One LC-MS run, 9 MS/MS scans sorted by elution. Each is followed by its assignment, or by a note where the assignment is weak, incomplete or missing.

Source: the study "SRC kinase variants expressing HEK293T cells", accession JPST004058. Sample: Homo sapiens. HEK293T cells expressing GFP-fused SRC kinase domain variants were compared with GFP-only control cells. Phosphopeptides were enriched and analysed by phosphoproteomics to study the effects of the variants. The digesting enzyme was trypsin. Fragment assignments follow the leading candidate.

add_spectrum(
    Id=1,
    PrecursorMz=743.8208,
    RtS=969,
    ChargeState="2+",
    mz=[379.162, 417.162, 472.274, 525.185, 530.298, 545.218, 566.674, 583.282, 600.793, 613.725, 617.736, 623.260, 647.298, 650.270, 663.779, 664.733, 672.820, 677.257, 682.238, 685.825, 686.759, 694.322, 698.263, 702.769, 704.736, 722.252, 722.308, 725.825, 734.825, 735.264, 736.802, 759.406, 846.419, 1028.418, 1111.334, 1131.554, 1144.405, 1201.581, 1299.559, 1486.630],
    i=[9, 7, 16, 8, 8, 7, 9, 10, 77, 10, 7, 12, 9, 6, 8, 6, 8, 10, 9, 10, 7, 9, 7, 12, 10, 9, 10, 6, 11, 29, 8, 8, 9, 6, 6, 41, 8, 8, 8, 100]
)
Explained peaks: 472.274: y4; 846.419: y8; 1131.554: y11; 1144.405: b11; 600.793: y12-H3PO4++; 734.825: precursor-H2O++; 1486.630: precursor; 417.162: SEAE internal
Rank 1: STS[Phospho]PSTSSEAEPVK
Confidence: moderate
Close rivals: S[Phospho]TSPSTSSEAEPVK [very weak]
The site of the modification is ambiguous.
From protein: Isoform 2 of Serine/threonine-protein kinase MRCK alpha (CDC42BPA, Q5VT25-2)

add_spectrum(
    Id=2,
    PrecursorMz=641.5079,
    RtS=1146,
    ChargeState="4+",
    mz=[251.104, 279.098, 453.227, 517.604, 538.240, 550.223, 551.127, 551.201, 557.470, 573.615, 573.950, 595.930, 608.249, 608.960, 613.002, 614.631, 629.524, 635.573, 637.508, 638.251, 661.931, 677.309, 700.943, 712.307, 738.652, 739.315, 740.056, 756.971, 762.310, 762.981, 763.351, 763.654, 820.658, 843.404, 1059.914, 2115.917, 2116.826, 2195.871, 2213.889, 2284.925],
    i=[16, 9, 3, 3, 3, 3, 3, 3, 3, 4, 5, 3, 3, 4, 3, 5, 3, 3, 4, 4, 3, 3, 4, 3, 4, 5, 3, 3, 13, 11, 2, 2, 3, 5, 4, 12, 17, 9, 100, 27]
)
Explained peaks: 551.201: y12+++; 2116.826: y16; 2213.889: y17; 2284.925: y18; 762.310: y18+++; 279.098: b2; 538.240: b9++; 2195.871: y17-H2O; 251.104: a2
Rank 1: DYAPPPRDYTY[Phospho]RDY[Phospho]GHSSSR
Confidence: very weak
Close rivals: DYAPPPRDY[Phospho]TYRDY[Phospho]GHSSSR [very weak]; DYAPPPRDY[Phospho]TY[Phospho]RDYGHSSSR [very weak]
The site of the modification is ambiguous.

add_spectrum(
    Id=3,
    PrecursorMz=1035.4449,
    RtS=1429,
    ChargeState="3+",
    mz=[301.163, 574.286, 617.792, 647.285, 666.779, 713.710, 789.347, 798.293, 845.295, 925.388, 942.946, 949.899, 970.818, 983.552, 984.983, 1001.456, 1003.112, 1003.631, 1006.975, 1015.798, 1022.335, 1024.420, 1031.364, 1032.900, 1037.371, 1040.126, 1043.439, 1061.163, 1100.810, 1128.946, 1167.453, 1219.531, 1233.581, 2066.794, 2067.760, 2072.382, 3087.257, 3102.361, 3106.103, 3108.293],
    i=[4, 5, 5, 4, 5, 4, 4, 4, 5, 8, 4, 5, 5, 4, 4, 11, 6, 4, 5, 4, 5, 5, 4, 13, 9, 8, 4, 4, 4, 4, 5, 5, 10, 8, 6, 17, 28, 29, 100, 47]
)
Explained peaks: 1233.581: y11; 1001.456: y9-NH3
Rank 1: EQDNSES[Phospho]PNGRTS[Phospho]PLVSQNNEQGSTLR
Confidence: very weak
Close rivals: EQDNS[Phospho]ESPNGRTS[Phospho]PLVSQNNEQGSTLR [very weak]; EQDNS[Phospho]ES[Phospho]PNGRTSPLVSQNNEQGSTLR [very weak]
The site of the modification is ambiguous.

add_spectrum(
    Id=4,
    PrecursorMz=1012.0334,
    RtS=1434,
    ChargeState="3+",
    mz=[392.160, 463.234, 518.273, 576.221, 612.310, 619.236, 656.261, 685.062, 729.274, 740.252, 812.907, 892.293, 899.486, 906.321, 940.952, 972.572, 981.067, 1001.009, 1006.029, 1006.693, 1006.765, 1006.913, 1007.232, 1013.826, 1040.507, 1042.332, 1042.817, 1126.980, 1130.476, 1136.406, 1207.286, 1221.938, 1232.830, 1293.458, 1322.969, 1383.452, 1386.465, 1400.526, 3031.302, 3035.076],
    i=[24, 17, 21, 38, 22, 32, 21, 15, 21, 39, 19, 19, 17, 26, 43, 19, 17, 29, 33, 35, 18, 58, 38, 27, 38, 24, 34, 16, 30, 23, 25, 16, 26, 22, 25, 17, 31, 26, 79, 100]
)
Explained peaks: 463.234: y5; 1293.458: y27++; 392.160: b5; 1383.452: b15; 1006.029: precursor-H2O+++
Rank 1: GGGGYGGSGDGY[Phospho]NGFGNDGGY[Phospho]GGGGPGYSGGSR
Confidence: weak
Close rivals: GGGGYGGSGDGYNGFGNDGGY[Phospho]GGGGPGY[Phospho]SGGSR [very weak]; GGGGY[Phospho]GGSGDGYNGFGNDGGY[Phospho]GGGGPGYSGGSR [very weak]; GGGGYGGSGDGY[Phospho]NGFGNDGGYGGGGPGY[Phospho]SGGSR [very weak]
The site of the modification is ambiguous.

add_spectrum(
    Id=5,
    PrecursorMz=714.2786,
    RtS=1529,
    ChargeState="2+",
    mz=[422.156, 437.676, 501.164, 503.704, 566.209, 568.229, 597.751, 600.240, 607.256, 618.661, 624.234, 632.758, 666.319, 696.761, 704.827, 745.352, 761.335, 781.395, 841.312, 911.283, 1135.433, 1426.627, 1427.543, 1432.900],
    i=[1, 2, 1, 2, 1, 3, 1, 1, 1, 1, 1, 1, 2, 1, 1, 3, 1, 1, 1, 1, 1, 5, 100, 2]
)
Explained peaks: 503.704: y6++; 1135.433: y7; 568.229: y7++; 422.156: b3; 437.676: y5-NH3++; 624.234: y8-NH3++; 1427.543: precursor
Rank 1: YEEDMY[Phospho]WRR
Confidence: strong
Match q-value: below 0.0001 | From protein: Zinc finger RNA-binding protein (ZFR, Q96KR1)

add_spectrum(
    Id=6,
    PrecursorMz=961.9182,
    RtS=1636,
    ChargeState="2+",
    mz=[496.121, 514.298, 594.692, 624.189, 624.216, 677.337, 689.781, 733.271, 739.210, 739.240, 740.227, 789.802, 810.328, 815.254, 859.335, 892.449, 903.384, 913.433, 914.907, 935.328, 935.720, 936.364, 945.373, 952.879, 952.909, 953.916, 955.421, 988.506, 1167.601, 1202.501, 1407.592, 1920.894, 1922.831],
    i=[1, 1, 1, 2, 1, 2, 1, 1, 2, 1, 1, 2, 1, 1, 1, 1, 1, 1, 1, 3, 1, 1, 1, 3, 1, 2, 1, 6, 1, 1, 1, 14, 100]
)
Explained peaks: 988.506: y10; 496.121: b3; 624.189: b4; 739.210: b5; 935.328: b7; 1202.501: b10; 1167.601: y12-NH3; 952.909: precursor-H2O++; 1922.831: precursor
Rank 1: DHY[Phospho]QDPVPGITPSSSSR
Confidence: strong
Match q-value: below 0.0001 | From protein: Transcription elongation factor SPT6 (SUPT6H, Q7KZ85)

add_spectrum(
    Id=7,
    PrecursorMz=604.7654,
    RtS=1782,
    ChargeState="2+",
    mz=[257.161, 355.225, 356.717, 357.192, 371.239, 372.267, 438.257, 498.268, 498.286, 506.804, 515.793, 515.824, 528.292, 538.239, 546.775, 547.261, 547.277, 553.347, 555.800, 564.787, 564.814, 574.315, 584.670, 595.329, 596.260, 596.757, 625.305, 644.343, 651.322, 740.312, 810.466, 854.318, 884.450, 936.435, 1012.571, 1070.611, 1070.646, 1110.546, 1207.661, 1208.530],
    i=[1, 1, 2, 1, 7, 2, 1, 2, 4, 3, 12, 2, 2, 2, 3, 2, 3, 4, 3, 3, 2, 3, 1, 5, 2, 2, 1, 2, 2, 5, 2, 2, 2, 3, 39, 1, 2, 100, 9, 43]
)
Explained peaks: 371.239: y3; 538.239: y4; 651.322: y5; 257.161: y2-NH3; 553.347: y5-H3PO4; 740.312: b6-H3PO4; 936.435: b8-H3PO4; 596.260: precursor-NH3++; 1208.530: precursor; 596.757: precursor-NH3++ isotope
Rank 1: RSFS[Phospho]IS[Phospho]PVR
Confidence: weak
Close rivals: RS[Phospho]FSIS[Phospho]PVR [very weak]
The site of the modification is ambiguous.
From protein: Protein SON (SON, P18583)

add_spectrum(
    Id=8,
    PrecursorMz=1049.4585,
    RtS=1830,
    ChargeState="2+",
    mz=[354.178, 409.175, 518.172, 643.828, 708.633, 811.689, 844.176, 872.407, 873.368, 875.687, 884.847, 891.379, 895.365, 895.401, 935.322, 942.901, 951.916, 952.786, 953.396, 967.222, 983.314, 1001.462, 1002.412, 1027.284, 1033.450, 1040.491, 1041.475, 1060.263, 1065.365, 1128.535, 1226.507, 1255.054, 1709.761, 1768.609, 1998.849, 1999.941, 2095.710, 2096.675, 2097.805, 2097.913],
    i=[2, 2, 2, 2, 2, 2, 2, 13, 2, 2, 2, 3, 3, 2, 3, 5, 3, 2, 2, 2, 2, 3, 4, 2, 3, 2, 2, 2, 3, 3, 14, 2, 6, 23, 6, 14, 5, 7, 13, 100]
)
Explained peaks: 1226.507: y10; 942.901: y17++; 872.407: b9; 1128.535: y10-H3PO4; 354.178: b4-H2O; 2097.913: precursor
Rank 1: NVSAGTQDVPS[Phospho]PPSDYVER
Confidence: weak
Close rivals: NVSAGTQDVPSPPS[Phospho]DYVER [very weak]
The site of the modification is ambiguous.

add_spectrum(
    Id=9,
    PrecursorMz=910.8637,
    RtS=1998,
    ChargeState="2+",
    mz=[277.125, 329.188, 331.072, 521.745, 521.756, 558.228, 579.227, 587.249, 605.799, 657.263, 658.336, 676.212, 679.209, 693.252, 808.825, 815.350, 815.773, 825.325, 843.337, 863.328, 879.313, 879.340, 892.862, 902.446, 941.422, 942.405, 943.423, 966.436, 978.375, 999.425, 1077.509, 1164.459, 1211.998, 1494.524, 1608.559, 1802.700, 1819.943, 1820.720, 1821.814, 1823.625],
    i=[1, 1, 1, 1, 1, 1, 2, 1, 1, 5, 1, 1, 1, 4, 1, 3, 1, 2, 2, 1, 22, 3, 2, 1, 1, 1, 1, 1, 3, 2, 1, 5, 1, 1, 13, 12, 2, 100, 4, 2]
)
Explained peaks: 693.252: y5; 879.313: y7; 978.375: y8; 1164.459: y9; 1494.524: y11; 1608.559: y12; 657.263: b5; 843.337: b6; 942.405: b7; 999.425: b8; 676.212: y5-NH3; 825.325: b6-H2O; 815.350: a6; 1820.720: precursor
Rank 1: VLNSY[Phospho]WVGEDSTY[Phospho]K
Confidence: strong
From protein: Large ribosomal subunit protein eL15 (RPL15, P61313)